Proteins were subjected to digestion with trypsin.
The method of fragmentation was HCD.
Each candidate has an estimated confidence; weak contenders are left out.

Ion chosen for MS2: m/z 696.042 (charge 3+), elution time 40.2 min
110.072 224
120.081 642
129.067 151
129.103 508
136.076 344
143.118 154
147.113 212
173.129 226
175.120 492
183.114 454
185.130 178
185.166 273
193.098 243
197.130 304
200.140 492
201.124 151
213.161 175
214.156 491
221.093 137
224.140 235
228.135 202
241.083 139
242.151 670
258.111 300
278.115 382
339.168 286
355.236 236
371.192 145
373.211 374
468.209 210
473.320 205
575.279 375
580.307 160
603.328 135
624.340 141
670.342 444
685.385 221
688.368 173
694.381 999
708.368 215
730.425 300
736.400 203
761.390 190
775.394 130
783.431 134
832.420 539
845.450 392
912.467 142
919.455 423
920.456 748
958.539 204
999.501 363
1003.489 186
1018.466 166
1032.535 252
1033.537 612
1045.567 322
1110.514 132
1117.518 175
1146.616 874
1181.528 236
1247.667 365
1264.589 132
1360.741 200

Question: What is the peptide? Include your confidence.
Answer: {"QVQEIQLTTSLDQEGIKR": "99%"}

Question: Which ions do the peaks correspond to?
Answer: y1 at 175.120, y4 at 473.320, y6 at 730.425, y7 at 845.450, y8 at 958.539, y9 at 1045.567, y10 at 1146.616, y11 at 1247.667, y11(2+) at 624.340, y12 at 1360.741, b2 at 228.135, y13-NH3(2+) at 736.400, b3-NH3 at 339.168, b4-NH3 at 468.209, b5-H2O at 580.307, b6-H2O at 708.368, a2 at 200.140, internal IQL at 355.236, internal QEI at 371.192
Probably mixed in: GYGLSELPAEPEK [z=2] - y1 at 147.113, b2 at 221.093, b3 at 278.115, y3 at 373.211, y6 at 670.342, y7 at 783.431, y8 at 912.467, y9 at 999.501